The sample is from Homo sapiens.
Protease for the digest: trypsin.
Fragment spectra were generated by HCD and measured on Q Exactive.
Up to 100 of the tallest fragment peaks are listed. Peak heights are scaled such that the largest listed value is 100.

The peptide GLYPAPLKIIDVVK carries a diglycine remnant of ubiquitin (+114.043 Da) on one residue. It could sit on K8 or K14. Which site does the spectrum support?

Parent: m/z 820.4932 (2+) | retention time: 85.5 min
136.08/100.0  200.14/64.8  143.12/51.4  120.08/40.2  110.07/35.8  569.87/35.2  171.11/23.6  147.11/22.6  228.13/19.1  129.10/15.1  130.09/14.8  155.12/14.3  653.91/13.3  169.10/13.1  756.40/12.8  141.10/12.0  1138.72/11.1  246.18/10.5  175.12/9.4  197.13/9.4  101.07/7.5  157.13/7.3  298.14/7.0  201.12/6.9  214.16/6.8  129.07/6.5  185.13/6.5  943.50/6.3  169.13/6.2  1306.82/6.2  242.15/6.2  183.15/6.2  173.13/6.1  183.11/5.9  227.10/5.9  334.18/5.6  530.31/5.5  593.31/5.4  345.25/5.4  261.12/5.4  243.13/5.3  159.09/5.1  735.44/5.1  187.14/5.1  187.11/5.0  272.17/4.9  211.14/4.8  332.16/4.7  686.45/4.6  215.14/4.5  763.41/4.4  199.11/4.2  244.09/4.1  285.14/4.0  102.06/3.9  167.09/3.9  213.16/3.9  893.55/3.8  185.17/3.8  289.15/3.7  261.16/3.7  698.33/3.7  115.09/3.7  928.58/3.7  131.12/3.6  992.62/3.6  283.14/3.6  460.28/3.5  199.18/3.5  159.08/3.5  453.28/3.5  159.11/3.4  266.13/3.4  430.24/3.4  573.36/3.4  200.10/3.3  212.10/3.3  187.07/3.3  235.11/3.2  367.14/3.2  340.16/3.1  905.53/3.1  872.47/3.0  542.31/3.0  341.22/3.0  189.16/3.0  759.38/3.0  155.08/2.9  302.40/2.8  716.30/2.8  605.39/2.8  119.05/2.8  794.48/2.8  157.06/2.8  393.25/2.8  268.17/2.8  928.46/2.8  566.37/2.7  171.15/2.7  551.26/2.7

y1 at 147.11, y2 at 246.18 and y3 at 345.25: consistent with K8, not with K14. site: K8 | peptide: GLYPAPLK[GG]IIDVVK.

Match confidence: 99%
Peak assignments: y1-H2O at 129.10, y1-NH3 at 130.09, immonium Y at 136.08, a2 at 143.12, y1 at 147.11, b2 at 171.11, y2 at 246.18, internal YPA at 332.16, b3 at 334.18, y3 at 345.25, internal PLK[GG] at 453.28, y4 at 460.28, internal PLK[GG]I at 566.37, y9(2+) at 569.87, y5 at 573.36, y10(2+) at 605.39, y11(2+) at 653.91, y6 at 686.45, y12(2+) at 735.44, internal PLK[GG]IID at 794.48, y7 at 928.58, y9 at 1138.72, y11 at 1306.82